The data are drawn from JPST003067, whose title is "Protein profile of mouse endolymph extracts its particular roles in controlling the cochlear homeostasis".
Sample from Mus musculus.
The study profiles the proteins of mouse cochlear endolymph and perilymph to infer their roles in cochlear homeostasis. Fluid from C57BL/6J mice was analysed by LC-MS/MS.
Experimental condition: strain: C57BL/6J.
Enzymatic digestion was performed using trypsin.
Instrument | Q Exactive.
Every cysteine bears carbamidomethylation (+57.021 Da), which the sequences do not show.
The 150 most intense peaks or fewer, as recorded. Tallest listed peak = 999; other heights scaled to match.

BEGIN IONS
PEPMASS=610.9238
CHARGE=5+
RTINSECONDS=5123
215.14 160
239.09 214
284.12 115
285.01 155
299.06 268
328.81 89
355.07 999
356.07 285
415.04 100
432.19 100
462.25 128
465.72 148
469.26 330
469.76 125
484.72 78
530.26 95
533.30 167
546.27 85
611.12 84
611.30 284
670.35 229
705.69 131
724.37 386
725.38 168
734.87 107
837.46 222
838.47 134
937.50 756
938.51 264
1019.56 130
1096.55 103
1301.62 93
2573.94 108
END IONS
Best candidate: LLSHCLLVTLASHHPADFTPAVHASLDK (prob. 90%)
Formula: C137H216N38O39S | Calculated mass: 3049.5808 Da | Precursor mass error: +0.6 ppm | Cleavages seen: 8 of 27 | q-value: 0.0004 | Observed mass: 3049.583 Da | Order not shown by the fragments: L1-L6, T9-H14, P15-T19, P20-V22, S25-K28
What each peak is: 462.25 y4, 533.30 y5, 670.35 y6, 937.50 y9, 469.26 y9^2, 734.87 y14^2, 705.69 y20^3, 724.37 b6, 837.46 b7, 1019.56 b9-H2O, 215.14 int(TL), 284.12 int(PAD), 469.76 y9^2 isotope, 725.38 b6 isotope, 838.47 b7 isotope, 938.51 y9 isotope